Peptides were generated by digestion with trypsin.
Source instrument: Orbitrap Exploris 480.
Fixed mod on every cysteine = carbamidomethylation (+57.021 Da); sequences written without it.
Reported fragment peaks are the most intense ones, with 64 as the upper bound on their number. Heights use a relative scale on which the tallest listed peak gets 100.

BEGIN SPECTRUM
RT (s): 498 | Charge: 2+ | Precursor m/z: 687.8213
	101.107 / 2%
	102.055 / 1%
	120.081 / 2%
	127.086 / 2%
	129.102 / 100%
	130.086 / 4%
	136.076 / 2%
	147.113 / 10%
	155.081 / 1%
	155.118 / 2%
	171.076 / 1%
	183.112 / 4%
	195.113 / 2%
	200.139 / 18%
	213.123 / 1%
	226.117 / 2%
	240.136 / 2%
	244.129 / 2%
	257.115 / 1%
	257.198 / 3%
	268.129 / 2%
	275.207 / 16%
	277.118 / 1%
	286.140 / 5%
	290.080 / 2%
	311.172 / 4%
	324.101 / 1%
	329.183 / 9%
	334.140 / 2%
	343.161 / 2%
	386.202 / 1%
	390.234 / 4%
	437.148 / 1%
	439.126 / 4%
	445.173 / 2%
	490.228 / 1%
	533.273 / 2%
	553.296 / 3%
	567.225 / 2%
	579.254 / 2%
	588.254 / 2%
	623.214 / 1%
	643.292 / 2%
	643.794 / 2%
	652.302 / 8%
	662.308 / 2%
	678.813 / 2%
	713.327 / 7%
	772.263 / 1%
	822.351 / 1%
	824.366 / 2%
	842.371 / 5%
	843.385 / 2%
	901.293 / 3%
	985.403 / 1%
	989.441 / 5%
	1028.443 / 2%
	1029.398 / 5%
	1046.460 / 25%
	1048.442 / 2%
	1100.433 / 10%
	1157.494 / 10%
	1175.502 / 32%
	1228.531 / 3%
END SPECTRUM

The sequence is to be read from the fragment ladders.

For precursor m/z 687.8213 and charge 2+: neutral mass 1373.628 Da.

For the y series, read from the C-terminus and start from water plus a proton (19.018):
y1 147.113: +128.095 = K
y2 275.207: +128.094 = K
y3 390.234: +115.027 = D
y4 553.296: +163.062 = Y
y5 713.327: +160.031 = C(+57.02)
y6 842.371: +129.044 = E
y7 989.441: +147.070 = F
y8 1046.460: +57.019 = G
y9 1175.502: +129.042 = E
From the last y ion up to MH+: 199.13 = a gap that could be A + K

From the N-terminus, the b series, with one proton (1.007) as its origin:
b2 200.139: +199.132 = a gap that could be A + K
b3 329.183: +129.044 = E
b4 386.202: +57.019 = G
b5 533.273: +147.071 = F
b6 662.308: +129.035 = E
b7 822.351: +160.043 = C(+57.02)
b8 985.403: +163.052 = Y
b9 1100.433: +115.030 = D
b10 1228.531: +128.098 = K
From the last b ion to the whole peptide (MH+, less water): 128.09 = K

That gives [gap 199.132]EGFECYDKK; these steps do not settle the rest.

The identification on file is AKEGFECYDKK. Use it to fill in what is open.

199.132: AK, 199.132 by calculation
Peptide mass: 1373.629 Da (calculated).

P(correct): 0.99
Marked peaks:
y1-H2O: 129.102
y9: 1175.502
y8: 1046.460
b2: 200.139
y2: 275.207
y1: 147.113
y9-H2O: 1157.494
b9: 1100.433
b3: 329.183
y10++: 652.302
y5: 713.327
y7: 989.441
y6: 842.371
b3-H2O: 311.172
y1-NH3: 130.086
b2-NH3: 183.112
int CYD: 439.126
y3: 390.234
y4: 553.296
y2-H2O: 257.198
b10: 1228.531
parent-H2O++: 678.813
y9++: 588.254
y9-H2O++: 579.254
int DK: 244.129
imm F: 120.081
y6-H2O: 824.366
y10-NH3++: 643.794
int EC: 290.080
y10-H2O++: 643.292
int EGF: 334.140
y8-H2O: 1028.443
int CYDK: 567.225
imm K: 101.107
b6: 662.308
b5: 533.273
imm Y: 136.076
b8: 985.403
b7: 822.351
imm E: 102.055
int FE: 277.118
int FEC: 437.148
b4: 386.202
int CY: 324.101